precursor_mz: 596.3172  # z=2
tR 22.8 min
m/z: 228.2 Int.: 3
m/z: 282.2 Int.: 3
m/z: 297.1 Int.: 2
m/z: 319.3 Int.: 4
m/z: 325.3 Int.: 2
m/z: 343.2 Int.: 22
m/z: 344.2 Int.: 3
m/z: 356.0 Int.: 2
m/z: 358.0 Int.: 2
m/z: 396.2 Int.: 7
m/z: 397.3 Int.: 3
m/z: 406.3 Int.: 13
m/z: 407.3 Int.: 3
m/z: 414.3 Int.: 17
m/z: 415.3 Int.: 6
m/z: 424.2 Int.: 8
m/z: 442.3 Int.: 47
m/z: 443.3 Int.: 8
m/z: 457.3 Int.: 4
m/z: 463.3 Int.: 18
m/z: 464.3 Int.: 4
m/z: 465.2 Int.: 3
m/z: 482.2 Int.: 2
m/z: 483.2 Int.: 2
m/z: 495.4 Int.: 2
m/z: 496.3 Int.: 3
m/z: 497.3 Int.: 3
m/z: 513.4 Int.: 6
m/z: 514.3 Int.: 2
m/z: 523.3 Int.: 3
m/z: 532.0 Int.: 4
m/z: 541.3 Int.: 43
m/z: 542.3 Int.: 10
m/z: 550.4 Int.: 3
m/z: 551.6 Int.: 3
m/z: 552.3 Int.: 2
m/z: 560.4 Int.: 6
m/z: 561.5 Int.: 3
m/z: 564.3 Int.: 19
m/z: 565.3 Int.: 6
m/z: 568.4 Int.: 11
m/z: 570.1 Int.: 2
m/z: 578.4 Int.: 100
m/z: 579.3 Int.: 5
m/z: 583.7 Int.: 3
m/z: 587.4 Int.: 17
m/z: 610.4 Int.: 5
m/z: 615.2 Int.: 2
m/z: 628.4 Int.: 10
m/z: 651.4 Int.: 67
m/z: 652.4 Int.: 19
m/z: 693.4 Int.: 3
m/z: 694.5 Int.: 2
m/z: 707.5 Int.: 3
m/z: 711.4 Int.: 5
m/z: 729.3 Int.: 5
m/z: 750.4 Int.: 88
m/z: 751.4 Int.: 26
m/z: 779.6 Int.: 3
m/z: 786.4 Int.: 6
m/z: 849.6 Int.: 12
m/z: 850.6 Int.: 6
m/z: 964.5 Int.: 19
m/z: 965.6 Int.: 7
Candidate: AGVDVVSTGSTAK (confident)
Chemical formula: C49H86N14O20
Error: +4.7 ppm
Explained intensity: 71%
Backbone bonds with an ion: 8 of 12
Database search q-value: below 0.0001
Protein: Bifunctional purine biosynthesis protein PurH (purH, U1F9S8)
Species: Cutibacterium granulosum
Order taken from the database: A1-V3, T11-K13
Interpreted peaks:
b3	228.2
y3	319.3
b4-H2O	325.3
b4	343.2
y4	406.3
y4 isotope	407.3
a5	414.3
b5-H2O	424.2
b5	442.3
b5 isotope	443.3
y5	463.3
y5 isotope	464.3
b6-H2O	523.3
b6	541.3
b6 isotope	542.3
y6	564.3
y6 isotope	565.3
parent-H2O(2+)	587.4
b7-H2O	610.4
b7	628.4
y7	651.4
y7 isotope	652.4
b8-H2O	711.4
b8	729.3
y8	750.4
y8 isotope	751.4
b9	786.4
y9	849.6
y9 isotope	850.6
y10	964.5
y10 isotope	965.6

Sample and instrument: Sample from Cutibacterium granulosum DSM 20700. Peptides were generated by digestion with trypsin. The peptide ions were fragmented by CID; the mass spectrometer was Orbitrap Fusion Lumos. The fragment scans are low resolution (about ±0.5 m/z).